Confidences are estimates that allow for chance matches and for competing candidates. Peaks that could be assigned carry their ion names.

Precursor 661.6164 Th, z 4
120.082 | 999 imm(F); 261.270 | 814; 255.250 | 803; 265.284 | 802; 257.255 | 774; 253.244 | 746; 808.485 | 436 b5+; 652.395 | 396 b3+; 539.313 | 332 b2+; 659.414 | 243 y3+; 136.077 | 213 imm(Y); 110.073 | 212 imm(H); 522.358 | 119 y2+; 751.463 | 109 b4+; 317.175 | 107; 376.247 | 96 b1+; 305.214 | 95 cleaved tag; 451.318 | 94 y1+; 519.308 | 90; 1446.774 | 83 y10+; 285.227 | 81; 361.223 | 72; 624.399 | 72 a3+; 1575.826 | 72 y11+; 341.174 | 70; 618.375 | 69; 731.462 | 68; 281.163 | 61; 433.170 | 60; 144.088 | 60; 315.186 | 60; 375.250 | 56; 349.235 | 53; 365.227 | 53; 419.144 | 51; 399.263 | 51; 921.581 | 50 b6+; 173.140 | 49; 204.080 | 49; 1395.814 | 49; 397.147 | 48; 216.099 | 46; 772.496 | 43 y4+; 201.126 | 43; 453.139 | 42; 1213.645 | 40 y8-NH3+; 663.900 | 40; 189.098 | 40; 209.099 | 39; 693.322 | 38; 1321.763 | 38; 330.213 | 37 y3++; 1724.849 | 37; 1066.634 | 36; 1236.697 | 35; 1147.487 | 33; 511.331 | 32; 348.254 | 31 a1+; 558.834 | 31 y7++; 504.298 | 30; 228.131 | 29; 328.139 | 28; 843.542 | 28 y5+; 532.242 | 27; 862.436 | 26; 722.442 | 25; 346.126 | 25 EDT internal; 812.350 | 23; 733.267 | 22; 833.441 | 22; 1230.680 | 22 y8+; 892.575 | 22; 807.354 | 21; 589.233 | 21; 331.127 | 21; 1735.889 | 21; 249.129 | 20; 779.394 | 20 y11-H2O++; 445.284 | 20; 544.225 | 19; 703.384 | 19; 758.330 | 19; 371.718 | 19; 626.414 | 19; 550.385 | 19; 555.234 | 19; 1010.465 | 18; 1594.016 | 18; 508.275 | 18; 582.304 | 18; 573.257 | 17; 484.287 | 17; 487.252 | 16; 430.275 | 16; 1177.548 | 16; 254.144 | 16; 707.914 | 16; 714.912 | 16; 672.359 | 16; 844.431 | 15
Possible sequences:
  [+304.2071]-AYLVGLFEDTNLC[+57.0215]AIHAK[+304.2071] (medium)
  [+304.2071]-AYLVGLFEDTNLC[+57.0215]ALHAK[+304.2071] (very low)
Measured neutral mass: 2642.436 Da

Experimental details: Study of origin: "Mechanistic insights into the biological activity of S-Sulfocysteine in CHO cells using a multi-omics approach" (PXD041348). The sample originates from Cricetulus griseus. The sample: run type: fraction series; strain: CHO-K1 GS; material: cells; extract: tryptic peptides, high pH reversed-phase fraction; fraction: fraction 4. Enzymatic digestion was performed using trypsin. Instrument = timsTOF Pro.